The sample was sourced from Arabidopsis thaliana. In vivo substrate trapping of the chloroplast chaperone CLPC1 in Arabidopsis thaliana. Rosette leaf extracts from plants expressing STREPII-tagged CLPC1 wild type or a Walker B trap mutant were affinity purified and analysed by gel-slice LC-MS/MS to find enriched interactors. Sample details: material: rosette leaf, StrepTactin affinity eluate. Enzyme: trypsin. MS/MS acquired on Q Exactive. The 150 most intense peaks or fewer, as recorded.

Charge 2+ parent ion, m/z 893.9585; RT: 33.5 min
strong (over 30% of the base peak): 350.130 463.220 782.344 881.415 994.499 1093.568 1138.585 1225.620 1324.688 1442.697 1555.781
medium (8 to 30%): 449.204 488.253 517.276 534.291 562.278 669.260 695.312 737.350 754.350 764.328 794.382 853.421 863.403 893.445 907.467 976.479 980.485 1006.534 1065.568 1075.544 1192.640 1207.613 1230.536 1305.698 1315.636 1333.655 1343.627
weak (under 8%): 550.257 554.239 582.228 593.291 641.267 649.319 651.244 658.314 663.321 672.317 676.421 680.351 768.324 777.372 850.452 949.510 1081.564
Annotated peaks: 463.220: b4, 649.319: b6, 672.317: b13^2+, 1006.534: y9-H2O, 1081.564: y10, 1138.585: y11, 1207.613: y12-H2O, 1225.620: y12, 1230.536: b12, 1315.636: a13, 1324.688: y13, 1343.627: b13, 1442.697: b14, 1555.781: b15
Sequences that fit:
  GYELVSGGTDNHLVLVN | confident, 99%
Mods: none
Elemental formula: C78H123N21O27
Calculated mass: 1785.8897 Da
Precursor mass error: +7.1 ppm
Explained intensity: 35%
Bond coverage: 8 of 16
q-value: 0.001
Measured neutral mass: 1785.902 Da
Peptide ends: one end was not made by the enzyme
Residues the ladder does not order: G1-L4, G8-H12, V16-N17